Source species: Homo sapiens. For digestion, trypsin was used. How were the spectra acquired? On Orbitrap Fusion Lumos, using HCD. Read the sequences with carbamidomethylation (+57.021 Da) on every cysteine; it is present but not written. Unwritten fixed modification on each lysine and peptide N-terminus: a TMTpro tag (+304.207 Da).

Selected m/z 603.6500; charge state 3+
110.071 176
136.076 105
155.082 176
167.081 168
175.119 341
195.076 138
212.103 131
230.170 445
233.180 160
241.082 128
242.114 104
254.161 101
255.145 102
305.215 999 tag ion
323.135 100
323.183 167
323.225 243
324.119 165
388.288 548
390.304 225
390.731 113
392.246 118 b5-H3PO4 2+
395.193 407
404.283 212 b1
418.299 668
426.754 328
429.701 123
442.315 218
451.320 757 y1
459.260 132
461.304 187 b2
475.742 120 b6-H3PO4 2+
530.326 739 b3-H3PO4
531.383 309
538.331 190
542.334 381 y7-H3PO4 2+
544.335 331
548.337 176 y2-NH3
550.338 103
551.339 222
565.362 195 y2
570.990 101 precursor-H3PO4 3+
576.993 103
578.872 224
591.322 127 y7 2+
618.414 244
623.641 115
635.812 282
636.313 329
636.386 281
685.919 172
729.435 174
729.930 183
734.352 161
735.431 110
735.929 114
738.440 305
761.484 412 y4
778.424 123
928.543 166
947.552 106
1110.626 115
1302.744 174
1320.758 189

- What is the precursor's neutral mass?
  1807.928 Da, which is the difference m/z − 1.00728 multiplied by 3.

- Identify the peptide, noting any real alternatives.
  - VGS(+79.97)PRS(+79.97)PVNK 0.99

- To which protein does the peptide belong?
  Astrotactin-1 (ASTN1, O14525), residues 374 to 383.

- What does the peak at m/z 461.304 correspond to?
  That's b2 at m/z 461.304, in other words the first 2 residues (VG), charge 1+.

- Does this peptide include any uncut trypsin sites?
  The count is 1, after R5.